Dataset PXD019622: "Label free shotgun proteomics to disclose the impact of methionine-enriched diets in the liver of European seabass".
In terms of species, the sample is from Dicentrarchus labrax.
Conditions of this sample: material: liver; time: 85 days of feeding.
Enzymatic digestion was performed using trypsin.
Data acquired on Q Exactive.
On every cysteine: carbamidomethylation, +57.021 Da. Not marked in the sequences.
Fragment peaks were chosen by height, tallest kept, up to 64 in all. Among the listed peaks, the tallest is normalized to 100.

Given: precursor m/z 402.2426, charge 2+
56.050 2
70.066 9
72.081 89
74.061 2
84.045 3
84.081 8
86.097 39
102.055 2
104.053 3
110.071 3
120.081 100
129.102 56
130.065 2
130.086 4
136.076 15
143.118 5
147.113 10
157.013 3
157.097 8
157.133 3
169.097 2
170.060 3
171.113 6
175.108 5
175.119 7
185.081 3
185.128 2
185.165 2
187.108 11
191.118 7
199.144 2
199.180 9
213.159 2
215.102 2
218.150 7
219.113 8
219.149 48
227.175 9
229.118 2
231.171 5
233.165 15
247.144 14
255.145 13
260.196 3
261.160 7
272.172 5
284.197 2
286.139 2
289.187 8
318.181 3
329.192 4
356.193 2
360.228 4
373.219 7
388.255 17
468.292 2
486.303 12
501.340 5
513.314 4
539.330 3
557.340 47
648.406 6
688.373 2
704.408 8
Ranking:
1) VFALTPR: 0.99
Modifications: none
Monoisotopic mass: 802.4701 Da
Precursor error: +0.7 ppm
Matched intensity: 61%
Bonds covered: 6 of 6
From protein: Complement C3 (LOC127354389, A0A8C4HN87)
Annotated peaks: imm P (70.07) | imm V (72.08) | imm T (74.06) | imm L/I (86.10) | imm F (120.08) | int(AL-CO) (157.13) | y1 (175.12) | int(AL) (185.13) | int(FA-CO) (191.12) | int(FA) (219.11) | a2 (219.15) | b2 (247.14) | y2-NH3 (255.15) | y2 (272.17) | b3 (318.18) | y3-NH3 (356.19) | y3 (373.22) | y4-H2O (468.29) | y4 (486.30) | y5-H2O (539.33) | y5 (557.34) | y6 (704.41)